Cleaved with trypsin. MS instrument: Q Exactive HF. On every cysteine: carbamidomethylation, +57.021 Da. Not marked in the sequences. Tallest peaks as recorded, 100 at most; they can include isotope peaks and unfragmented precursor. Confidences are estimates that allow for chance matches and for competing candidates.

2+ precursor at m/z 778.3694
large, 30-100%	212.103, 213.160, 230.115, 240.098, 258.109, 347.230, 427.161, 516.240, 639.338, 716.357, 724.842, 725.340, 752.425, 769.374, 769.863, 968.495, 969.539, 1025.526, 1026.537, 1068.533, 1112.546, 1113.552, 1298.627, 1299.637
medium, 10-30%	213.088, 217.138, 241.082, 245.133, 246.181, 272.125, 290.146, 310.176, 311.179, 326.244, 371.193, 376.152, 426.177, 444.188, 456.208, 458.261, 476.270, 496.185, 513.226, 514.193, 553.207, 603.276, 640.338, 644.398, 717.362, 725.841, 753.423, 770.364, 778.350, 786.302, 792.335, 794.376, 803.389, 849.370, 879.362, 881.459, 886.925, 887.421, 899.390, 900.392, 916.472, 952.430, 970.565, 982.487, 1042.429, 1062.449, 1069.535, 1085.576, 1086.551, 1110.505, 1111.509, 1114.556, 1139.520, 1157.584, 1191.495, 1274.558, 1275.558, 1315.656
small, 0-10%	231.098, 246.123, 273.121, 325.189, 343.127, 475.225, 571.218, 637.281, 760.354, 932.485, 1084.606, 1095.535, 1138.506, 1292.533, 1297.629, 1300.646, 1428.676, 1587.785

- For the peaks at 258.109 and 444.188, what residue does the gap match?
  A residue mass of 186.079, that of tryptophan (W), matches the observed gap of 186.079.

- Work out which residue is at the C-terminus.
  K = lysine.

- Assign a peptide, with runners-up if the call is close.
  QEWSGSEIYETVK (secure, 99%)

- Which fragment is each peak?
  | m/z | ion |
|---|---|
| 213.088 | int ET-H2O |
| 230.115 | a2 |
| 231.098 | int ET |
| 240.098 | b2-H2O |
| 241.082 | b2-NH3 |
| 246.181 | y2 |
| 258.109 | b2 |
| 347.230 | y3 |
| 426.177 | b3-H2O |
| 427.161 | b3-NH3 |
| 444.188 | b3 |
| 458.261 | y4-H2O |
| 476.270 | y4 |
| 514.193 | b4-NH3 |
| 571.218 | b5-NH3 |
| 639.338 | y5 |
| 640.338 | y5 iso1 |
| 752.425 | y6 |
| 753.423 | y6 iso1 |
| 769.863 | precursor-NH3(2+) |
| 770.364 | precursor-NH3(2+) iso1 |
| 786.302 | b7-H2O |
| 881.459 | y7 |
| 899.390 | b8-H2O |
| 900.392 | b8-H2O iso1 |
| 968.495 | y8 |
| 1025.526 | y9 |
| 1026.537 | y9 iso1 |
| 1062.449 | b9-H2O |
| 1112.546 | y10 |
| 1113.552 | y10 iso1 |
| 1114.556 | y10 iso2 |
| 1191.495 | b10-H2O |
| 1292.533 | b11-H2O |
| 1298.627 | y11 |
| 1299.637 | y11 iso1 |
| 1300.646 | y11 iso2 |